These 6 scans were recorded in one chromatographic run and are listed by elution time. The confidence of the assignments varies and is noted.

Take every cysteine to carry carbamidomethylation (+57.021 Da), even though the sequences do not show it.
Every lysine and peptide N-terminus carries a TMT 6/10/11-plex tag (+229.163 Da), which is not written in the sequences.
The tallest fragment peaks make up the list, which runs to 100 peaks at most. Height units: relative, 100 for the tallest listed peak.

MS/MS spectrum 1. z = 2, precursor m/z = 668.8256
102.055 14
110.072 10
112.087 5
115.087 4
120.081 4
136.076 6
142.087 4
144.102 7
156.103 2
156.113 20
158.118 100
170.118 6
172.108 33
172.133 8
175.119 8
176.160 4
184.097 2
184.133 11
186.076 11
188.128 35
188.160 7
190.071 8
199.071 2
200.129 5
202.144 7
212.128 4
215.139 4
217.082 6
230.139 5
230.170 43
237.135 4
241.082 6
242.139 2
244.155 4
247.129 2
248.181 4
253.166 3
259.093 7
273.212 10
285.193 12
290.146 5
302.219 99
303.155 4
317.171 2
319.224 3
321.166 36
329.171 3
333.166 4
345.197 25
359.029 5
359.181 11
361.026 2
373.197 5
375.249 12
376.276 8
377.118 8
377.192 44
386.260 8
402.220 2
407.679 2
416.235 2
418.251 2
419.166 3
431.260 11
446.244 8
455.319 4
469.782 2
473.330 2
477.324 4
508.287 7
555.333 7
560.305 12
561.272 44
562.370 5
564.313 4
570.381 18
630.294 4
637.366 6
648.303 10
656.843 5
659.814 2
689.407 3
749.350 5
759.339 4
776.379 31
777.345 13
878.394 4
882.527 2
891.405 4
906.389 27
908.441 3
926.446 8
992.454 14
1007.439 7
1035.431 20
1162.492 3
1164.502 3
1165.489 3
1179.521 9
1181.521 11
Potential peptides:
  DTDSEEEIR[Methyl], 90%
Matched peaks: 302.219 [y2] | 431.260 [y3] | 560.305 [y4] | 776.379 [y6] | 891.405 [y7] | 992.454 [y8] | 345.197 [b1] | 446.244 [b2] | 561.272 [b3] | 648.303 [b4] | 777.345 [b5] | 906.389 [b6] | 1035.431 [b7] | 172.108 [y1-NH3] | 285.193 [y2-NH3] | 630.294 [b4-H2O] | 759.339 [b5-H2O] | 418.251 [a2] | 749.350 [a5] | 878.394 [a6] | 1007.439 [a7] | 659.814 [precursor-H2O²⁺] | 102.055 [Imm-E] | 230.170 [whole tag]

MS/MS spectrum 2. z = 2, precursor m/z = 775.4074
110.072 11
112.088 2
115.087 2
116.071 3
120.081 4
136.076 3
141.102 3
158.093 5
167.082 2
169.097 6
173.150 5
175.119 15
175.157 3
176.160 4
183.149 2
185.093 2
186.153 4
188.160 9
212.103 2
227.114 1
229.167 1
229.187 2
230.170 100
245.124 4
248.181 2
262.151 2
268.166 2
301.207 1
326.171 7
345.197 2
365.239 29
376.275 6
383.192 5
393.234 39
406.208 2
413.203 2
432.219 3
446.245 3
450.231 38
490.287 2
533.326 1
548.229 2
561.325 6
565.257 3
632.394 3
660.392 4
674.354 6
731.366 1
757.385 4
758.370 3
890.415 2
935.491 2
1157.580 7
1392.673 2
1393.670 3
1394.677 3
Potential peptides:
  YPAVDPLDSTSR, 99%
Matched peaks: 175.119 [y1] | 262.151 [y2] | 450.231 [y4] | 565.257 [y5] | 890.415 [y8] | 1157.580 [y11] | 393.234 [b1] | 490.287 [b2] | 561.325 [b3] | 660.392 [b4] | 158.093 [y1-NH3] | 245.124 [y2-NH3] | 432.219 [y4-H2O] | 548.229 [y5-NH3] | 757.385 [y7-H2O] | 758.370 [y7-NH3] | 365.239 [a1] | 533.326 [a3] | 632.394 [a4] | 141.102 [internal PA-CO] | 169.097 [internal PA] | 268.166 [internal PAV] | 326.171 [internal DPL] | 383.192 [internal PAVD] | 413.203 [internal PLDS] | 112.088 [Imm-R-NH3] | 136.076 [Imm-Y] | 230.170 [whole tag]

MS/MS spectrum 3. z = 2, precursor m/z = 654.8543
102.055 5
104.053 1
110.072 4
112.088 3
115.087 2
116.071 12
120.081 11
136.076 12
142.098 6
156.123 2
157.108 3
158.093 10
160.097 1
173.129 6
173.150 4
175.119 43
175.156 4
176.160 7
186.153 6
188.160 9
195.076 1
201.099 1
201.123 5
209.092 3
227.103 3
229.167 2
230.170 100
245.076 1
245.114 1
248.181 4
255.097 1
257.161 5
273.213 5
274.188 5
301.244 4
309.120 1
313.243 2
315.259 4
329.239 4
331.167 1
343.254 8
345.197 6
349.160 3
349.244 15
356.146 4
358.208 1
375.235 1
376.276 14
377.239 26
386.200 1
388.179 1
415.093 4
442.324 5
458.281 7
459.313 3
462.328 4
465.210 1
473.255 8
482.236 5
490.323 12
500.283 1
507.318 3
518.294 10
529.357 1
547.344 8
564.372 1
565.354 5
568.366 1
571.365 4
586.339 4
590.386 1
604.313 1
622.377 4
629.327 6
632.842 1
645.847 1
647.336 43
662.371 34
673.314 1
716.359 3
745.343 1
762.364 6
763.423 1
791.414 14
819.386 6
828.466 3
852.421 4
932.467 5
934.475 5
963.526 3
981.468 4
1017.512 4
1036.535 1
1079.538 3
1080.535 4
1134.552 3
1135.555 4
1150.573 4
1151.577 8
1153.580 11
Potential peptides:
  FLGDEE[Methyl]TVR, 90%
Matched peaks: 175.119 [y1] | 274.188 [y2] | 375.235 [y3] | 518.294 [y4] | 647.336 [y5] | 762.364 [y6] | 819.386 [y7] | 932.467 [y8] | 377.239 [b1] | 490.323 [b2] | 547.344 [b3] | 662.371 [b4] | 791.414 [b5] | 934.475 [b6] | 157.108 [y1-H2O] | 158.093 [y1-NH3] | 257.161 [y2-NH3] | 358.208 [y3-NH3] | 500.283 [y4-H2O] | 629.327 [y5-H2O] | 745.343 [y6-NH3] | 1017.512 [b7-H2O] | 349.244 [a1] | 462.328 [a2] | 763.423 [a5] | 645.847 [precursor-H2O²⁺] | 173.129 [internal TV-CO] | 201.123 [internal TV] | 227.103 [internal E[Methyl]T-H2O] | 245.076 [internal DE] | 245.114 [internal E[Methyl]T] | 102.055 [Imm-E] | 112.088 [Imm-R-NH3] | 120.081 [Imm-F] | 230.170 [whole tag]

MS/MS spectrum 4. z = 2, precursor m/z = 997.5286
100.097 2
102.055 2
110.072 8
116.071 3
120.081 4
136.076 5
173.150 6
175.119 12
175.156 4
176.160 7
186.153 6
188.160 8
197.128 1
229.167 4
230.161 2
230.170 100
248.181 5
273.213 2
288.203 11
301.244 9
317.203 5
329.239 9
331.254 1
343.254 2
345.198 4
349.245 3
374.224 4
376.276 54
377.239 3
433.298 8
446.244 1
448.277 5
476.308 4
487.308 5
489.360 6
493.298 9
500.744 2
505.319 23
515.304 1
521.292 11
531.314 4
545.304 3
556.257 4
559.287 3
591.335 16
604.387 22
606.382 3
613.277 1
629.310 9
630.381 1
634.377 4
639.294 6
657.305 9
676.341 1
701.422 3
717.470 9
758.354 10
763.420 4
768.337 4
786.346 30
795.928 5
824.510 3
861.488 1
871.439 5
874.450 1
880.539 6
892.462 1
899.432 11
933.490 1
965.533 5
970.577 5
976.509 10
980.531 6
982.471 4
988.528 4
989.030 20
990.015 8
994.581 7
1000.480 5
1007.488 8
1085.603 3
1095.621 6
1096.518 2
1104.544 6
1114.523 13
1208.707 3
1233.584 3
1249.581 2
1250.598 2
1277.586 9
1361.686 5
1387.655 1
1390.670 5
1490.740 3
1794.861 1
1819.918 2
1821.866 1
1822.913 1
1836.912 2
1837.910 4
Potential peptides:
  DD[Dehydrated]GGTEITNYIVEK, 80%
  anything else, 20%
Matched peaks: 376.276 [y1] | 505.319 [y2] | 604.387 [y3] | 717.470 [y4] | 880.539 [y5] | 994.581 [y6] | 1095.621 [y7] | 1208.707 [y8] | 345.198 [b1] | 556.257 [b4] | 657.305 [b5] | 786.346 [b6] | 899.432 [b7] | 1000.480 [b8] | 1114.523 [b9] | 1277.586 [b10] | 1390.670 [b11] | 487.308 [y2-H2O] | 639.294 [b5-H2O] | 768.337 [b6-H2O] | 982.471 [b8-H2O] | 1096.518 [b9-H2O] | 317.203 [a1] | 629.310 [a5] | 758.354 [a6] | 871.439 [a7] | 988.528 [precursor-H2O²⁺] | 102.055 [Imm-E] | 136.076 [Imm-Y] | 230.170 [whole tag]

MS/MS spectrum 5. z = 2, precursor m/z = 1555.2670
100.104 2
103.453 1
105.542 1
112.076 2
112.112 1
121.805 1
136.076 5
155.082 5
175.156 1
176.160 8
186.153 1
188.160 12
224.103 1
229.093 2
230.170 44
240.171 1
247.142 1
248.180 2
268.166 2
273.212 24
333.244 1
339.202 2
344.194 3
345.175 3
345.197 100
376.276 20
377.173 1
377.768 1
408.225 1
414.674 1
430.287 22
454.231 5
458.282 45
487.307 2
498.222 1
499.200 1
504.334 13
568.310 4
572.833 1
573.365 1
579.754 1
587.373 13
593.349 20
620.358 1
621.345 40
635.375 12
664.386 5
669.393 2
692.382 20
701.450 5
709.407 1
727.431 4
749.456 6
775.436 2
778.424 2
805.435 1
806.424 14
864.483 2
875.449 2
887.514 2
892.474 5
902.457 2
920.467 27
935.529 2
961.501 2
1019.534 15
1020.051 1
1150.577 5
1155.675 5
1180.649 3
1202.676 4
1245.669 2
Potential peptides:
  DLYANNVMSGGTTM[Oxidation]YPGIADRMQ[Deamidated]K with an M+1 precursor, 55%
  DLYANNVMSGGTTM[Oxidation]YPGIADRMQK with an M+2 precursor, 20%
  DLYANNVMSGGTTMYP[Oxidation]GIADRMQK with an M+2 precursor, 10%
Matched peaks (best match): 376.276 [y1] | 345.197 [b1] | 458.282 [b2] | 621.345 [b3] | 692.382 [b4] | 806.424 [b5] | 920.467 [b6] | 1019.534 [b7] | 1150.577 [b8] | 487.307 [y2-H2O] | 775.436 [y4-NH3] | 961.501 [y6-NH3] | 902.457 [b6-H2O] | 430.287 [a2] | 593.349 [a3] | 664.386 [a4] | 778.424 [a5] | 892.474 [a6] | 155.082 [internal PG] | 229.093 [internal NN] | 268.166 [internal PGI] | 339.202 [internal PGIA] | 454.231 [internal PGIAD] | 136.076 [Imm-Y] | 230.170 [whole tag]

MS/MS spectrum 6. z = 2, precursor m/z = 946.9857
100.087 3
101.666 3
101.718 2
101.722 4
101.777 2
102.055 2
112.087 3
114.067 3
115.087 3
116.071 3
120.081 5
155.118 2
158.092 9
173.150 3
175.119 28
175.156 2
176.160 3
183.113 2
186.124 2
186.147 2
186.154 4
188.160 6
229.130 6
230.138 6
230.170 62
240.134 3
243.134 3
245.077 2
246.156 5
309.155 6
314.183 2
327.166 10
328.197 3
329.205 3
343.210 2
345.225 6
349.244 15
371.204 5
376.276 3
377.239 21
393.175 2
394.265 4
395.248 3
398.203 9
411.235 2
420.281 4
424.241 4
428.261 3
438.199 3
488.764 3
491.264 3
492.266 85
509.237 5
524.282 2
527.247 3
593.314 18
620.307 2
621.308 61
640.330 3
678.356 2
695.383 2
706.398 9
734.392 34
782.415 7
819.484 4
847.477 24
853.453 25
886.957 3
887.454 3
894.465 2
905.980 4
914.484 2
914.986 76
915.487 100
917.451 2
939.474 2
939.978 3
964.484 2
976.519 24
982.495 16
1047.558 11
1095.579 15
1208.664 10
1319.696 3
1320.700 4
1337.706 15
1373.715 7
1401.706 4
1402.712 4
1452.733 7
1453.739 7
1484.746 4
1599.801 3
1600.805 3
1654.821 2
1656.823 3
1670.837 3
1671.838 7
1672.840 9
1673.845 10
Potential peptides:
  FDEILEASD[Dehydrated]GIM[Oxidation]VAR, 70%
  FDEILEAS[Dehydrated]DGIM[Oxidation]VAR, 15%
  anything else, 15%
Same sequence; the site is what is uncertain.
Matched peaks (best match): 175.119 [y1] | 246.156 [y2] | 345.225 [y3] | 917.451 [y9] | 377.239 [b1] | 492.266 [b2] | 621.308 [b3] | 734.392 [b4] | 847.477 [b5] | 976.519 [b6] | 1047.558 [b7] | 1401.706 [b11] | 158.092 [y1-NH3] | 229.130 [y2-NH3] | 328.197 [y3-NH3] | 428.261 [y4-CH4SO] | 695.383 [y7-CH4SO] | 782.415 [y8-CH4SO] | 853.453 [y9-CH4SO] | 982.495 [y10-CH4SO] | 1095.579 [y11-CH4SO] | 1208.664 [y12-CH4SO] | 1337.706 [y13-CH4SO] | 1452.733 [y14-CH4SO] | 1484.746 [b12-CH4SO] | 349.244 [a1] | 593.314 [a3] | 706.398 [a4] | 819.484 [a5] | 1373.715 [a11] | 914.986 [precursor-CH4SO²⁺] | 102.055 [Imm-E] | 112.087 [Imm-R-NH3] | 120.081 [Imm-F] | 230.170 [whole tag] | 915.487 [precursor-CH4SO²⁺ 13C] | 1402.712 [b11 13C] | 1453.739 [y14-CH4SO 13C]

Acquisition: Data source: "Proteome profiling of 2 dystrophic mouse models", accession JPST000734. organism=Mus musculus. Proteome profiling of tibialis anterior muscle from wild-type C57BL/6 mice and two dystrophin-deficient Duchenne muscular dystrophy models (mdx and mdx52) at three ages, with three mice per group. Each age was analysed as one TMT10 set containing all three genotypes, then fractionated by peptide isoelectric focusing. Protein digestion was performed with trypsin. Spectra were acquired by HCD fragmentation; the instrument was Q Exactive.